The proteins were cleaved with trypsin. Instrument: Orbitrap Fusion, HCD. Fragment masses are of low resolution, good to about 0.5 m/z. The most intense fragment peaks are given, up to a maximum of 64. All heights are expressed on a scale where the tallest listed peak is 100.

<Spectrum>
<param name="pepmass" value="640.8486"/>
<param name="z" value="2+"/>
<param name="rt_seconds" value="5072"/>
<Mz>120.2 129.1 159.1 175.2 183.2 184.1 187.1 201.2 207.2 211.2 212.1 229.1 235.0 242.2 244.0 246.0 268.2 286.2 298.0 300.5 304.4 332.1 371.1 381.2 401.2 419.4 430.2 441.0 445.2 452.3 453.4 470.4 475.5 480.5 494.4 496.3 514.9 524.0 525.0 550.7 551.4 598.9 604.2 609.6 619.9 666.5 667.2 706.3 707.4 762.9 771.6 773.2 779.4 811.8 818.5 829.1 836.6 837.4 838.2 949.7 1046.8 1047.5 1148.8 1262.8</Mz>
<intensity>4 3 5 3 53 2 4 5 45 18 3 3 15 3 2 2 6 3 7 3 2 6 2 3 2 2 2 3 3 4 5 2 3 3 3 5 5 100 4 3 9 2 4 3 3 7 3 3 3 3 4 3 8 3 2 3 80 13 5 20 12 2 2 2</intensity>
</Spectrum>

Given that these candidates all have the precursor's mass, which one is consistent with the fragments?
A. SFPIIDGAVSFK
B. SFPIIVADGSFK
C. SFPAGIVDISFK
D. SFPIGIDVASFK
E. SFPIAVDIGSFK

Answer: D (SFPIGIDVASFK). Matched ions (b and y): 12 for A, 9 for B, 9 for C, 14 for D and 11 for E.

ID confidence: 99%
Annotated peaks:
524.0 → y10 2+
836.6 → y8
207.2 → a2
949.7 → y9
235.0 → b2
1046.8 → y10
551.4 → y5
779.4 → y7
666.5 → y6
120.2 → imm F
452.3 → y4
475.5 → y9 2+
381.2 → y3
129.1 → y1-H2O
818.5 → y8-H2O
304.4 → a3